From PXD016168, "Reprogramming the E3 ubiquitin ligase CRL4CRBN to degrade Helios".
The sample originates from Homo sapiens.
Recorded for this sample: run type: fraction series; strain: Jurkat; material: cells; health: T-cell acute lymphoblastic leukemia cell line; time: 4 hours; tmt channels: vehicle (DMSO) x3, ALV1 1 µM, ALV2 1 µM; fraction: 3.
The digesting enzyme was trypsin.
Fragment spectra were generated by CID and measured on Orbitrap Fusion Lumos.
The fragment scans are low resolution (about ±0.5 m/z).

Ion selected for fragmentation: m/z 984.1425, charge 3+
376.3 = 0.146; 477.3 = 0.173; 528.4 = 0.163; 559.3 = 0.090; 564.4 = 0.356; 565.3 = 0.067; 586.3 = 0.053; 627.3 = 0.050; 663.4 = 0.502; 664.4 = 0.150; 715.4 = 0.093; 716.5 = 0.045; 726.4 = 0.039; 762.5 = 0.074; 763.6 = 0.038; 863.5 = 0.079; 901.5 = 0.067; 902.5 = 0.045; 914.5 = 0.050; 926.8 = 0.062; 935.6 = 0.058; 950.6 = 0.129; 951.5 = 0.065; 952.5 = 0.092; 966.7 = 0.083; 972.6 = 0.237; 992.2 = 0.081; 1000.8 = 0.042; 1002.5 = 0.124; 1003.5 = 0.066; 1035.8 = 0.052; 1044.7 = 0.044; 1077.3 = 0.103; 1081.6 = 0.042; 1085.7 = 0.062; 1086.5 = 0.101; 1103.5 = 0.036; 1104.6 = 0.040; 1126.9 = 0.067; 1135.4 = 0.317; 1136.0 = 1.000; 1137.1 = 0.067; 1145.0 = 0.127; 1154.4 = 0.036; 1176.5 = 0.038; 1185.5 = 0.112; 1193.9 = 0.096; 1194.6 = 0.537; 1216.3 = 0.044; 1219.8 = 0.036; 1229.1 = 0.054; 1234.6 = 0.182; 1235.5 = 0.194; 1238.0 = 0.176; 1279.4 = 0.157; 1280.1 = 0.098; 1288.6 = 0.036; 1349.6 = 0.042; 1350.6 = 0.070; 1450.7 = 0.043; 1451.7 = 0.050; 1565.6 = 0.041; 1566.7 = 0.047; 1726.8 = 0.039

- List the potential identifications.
  (+229.16)-ETVGVDATTMDTDC(+57.02)GSMSTVVSTK(+229.16) - 99%

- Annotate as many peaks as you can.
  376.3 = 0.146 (y1); 477.3 = 0.173 (y2); 528.4 = 0.163 (unassigned); 559.3 = 0.090 (b3); 564.4 = 0.356 (y3); 565.3 = 0.067 (y3 isotope); 586.3 = 0.053 (unassigned); 627.3 = 0.050 (unassigned); 663.4 = 0.502 (y4); 664.4 = 0.150 (y4 isotope); 715.4 = 0.093 (b5); 716.5 = 0.045 (b5 isotope); 726.4 = 0.039 (unassigned); 762.5 = 0.074 (y5); 763.6 = 0.038 (y5 isotope); 863.5 = 0.079 (y6); 901.5 = 0.067 (b7); 902.5 = 0.045 (b7 isotope); 914.5 = 0.050 (unassigned); 926.8 = 0.062 (unassigned); 935.6 = 0.058 (b16++); 950.6 = 0.129 (y7); 951.5 = 0.065 (y7 isotope); 952.5 = 0.092 (unassigned); 966.7 = 0.083 (unassigned); 972.6 = 0.237 (unassigned); 992.2 = 0.081 (b17-H2O++); 1000.8 = 0.042 (unassigned); 1002.5 = 0.124 (b8); 1003.5 = 0.066 (b8 isotope); 1035.8 = 0.052 (unassigned); 1044.7 = 0.044 (unassigned); 1077.3 = 0.103 (unassigned); 1081.6 = 0.042 (y8); 1085.7 = 0.062 (unassigned); 1086.5 = 0.101 (unassigned); 1103.5 = 0.036 (b9); 1104.6 = 0.040 (unassigned); 1126.9 = 0.067 (unassigned); 1135.4 = 0.317 (b20-H2O++); 1136.0 = 1.000 (unassigned); 1137.1 = 0.067 (unassigned); 1145.0 = 0.127 (b20++); 1154.4 = 0.036 (unassigned); 1176.5 = 0.038 (unassigned); 1185.5 = 0.112 (b21-H2O++ or b21-NH3++); 1193.9 = 0.096 (b21++); 1194.6 = 0.537 (unassigned); 1216.3 = 0.044 (unassigned); 1219.8 = 0.036 (unassigned); 1229.1 = 0.054 (unassigned); 1234.6 = 0.182 (b10); 1235.5 = 0.194 (unassigned); 1238.0 = 0.176 (b22++); 1279.4 = 0.157 (unassigned); 1280.1 = 0.098 (unassigned); 1288.6 = 0.036 (unassigned); 1349.6 = 0.042 (b11); 1350.6 = 0.070 (unassigned); 1450.7 = 0.043 (b12); 1451.7 = 0.050 (unassigned); 1565.6 = 0.041 (b13); 1566.7 = 0.047 (b13 isotope); 1726.8 = 0.039 (unassigned)